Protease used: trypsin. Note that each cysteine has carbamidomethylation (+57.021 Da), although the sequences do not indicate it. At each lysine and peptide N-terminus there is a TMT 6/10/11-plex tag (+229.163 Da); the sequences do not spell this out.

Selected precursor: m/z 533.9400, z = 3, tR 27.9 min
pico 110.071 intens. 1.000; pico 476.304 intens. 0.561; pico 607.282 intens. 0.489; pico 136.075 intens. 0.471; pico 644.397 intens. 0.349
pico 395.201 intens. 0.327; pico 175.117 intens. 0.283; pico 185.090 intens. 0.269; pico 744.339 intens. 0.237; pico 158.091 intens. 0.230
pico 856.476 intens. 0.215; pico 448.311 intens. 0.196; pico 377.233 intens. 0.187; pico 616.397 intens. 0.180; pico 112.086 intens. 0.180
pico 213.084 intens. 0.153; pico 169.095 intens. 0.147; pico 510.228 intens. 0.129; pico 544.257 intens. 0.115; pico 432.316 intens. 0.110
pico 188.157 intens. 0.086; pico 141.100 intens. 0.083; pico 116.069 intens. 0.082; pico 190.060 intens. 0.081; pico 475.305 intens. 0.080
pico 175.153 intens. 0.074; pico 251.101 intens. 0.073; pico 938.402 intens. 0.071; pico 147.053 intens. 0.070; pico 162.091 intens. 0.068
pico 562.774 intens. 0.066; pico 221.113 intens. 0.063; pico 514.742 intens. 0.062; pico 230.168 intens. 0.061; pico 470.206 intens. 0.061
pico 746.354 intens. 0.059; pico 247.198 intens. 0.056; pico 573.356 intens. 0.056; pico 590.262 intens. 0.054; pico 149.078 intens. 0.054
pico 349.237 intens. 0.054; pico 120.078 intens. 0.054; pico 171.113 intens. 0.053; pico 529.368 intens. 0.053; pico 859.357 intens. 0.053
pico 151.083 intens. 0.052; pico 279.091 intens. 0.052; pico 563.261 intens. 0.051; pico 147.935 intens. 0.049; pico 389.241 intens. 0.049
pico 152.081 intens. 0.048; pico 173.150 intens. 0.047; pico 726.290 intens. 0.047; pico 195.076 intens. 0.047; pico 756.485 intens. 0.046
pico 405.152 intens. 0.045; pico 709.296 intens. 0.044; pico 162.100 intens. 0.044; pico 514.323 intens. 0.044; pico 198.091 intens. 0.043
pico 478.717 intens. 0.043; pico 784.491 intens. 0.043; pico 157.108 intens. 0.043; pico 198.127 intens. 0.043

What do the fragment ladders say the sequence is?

Precursor m/z 533.9400, charge 3+, neutral mass 1598.798 Da.

The y series goes from the C-terminus, and its starting value is water plus a proton (19.018):
y1 175.117: +156.099 = R
y3 395.201: +220.084 = a gap that may be G + Y (this step gives no order)
y4 510.228: +115.027 = D
y5 607.282: +97.054 = P
y6 744.339: +137.057 = H
y7 859.357: +115.018 = D
What is left from the last y ion to MH+: 740.45 = a stretch that the mass alone does not identify

The b series is read from the N-terminus and starts from a proton (1.007):
b1 377.233: +376.226 = F with the terminal +229.16
b2 476.304: +99.071 = V
b3 573.356: +97.052 = P
b4 644.397: +71.041 = A
b6 856.476: +212.079 = a gap that may be D + P (this step gives no order)

Given the precursor mass, the b ion at 644.397 and the y ion at 859.357 break bonds that are 97.06 apart: P

Partial sequence: FVPAPDHPD[220.084 Da]R.

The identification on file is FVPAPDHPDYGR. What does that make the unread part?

220.084 = YG (calculated 220.085)
The peptide's calculated mass is 1598.804 Da.

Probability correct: 99%
Identified fragments: immonium H 110.071; b2 476.304; y5 607.282; immonium Y 136.075; b4 644.397; y3 395.201; y1 175.117; internal PD-CO 185.090; y6 744.339; y1-NH3 158.091; b6 856.476; a2 448.311; b1 377.233; a4 616.397; immonium R-NH3 112.086; internal PD 213.084; internal PA 169.095; y4 510.228; internal PA-CO 141.100; y8-H2O 938.402; tag ion 230.168; y8-NH3²⁺ 470.206; b3 573.356; y5-NH3 590.262; a1 349.237; immonium F 120.078; y7 859.357; y8²⁺ 478.717; y1-H2O 157.108